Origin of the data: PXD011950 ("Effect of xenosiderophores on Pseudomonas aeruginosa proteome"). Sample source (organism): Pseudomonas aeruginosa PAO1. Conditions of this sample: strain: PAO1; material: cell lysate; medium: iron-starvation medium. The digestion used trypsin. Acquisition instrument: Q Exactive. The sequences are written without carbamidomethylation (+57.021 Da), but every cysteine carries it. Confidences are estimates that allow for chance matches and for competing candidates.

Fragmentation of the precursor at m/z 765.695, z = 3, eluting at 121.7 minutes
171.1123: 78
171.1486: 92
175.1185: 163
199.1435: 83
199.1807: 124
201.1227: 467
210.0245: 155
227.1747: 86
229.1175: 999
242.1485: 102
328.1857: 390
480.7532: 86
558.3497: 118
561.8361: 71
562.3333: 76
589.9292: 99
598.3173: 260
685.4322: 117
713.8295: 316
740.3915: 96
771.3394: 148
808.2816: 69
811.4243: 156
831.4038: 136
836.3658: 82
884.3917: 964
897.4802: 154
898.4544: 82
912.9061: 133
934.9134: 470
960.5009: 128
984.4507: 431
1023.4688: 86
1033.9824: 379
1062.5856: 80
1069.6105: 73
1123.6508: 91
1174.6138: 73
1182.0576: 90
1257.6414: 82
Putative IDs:
1. VEVVTPEDYMGDVMGDLNRR (confidence 0.90)
PTMs: none
Chemical formula: C96H155N27O34S2
Calculated mass: 2294.0671 Da
Matched intensity: 66%
Bonds covered: 9 of 19
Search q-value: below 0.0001
Neutral mass: 2294.063 Da
Residues whose order the peaks leave open: V1-E2, P6-E7, Y9-D12, V13-D16, L17-R19
Marked peaks: 171.1486 is int(VV-28), 175.1185 is y1, 199.1435 is int(VV), 201.1227 is a2, 229.1175 is b2, 328.1857 is b3, 480.7532 is y8^2, 558.3497 is y4, 713.8295 is y12^2, 771.3394 is y13^2, 884.3917 is y15^2, 934.9134 is y16^2, 960.5009 is y8, 984.4507 is y17^2, 1033.9824 is y18^2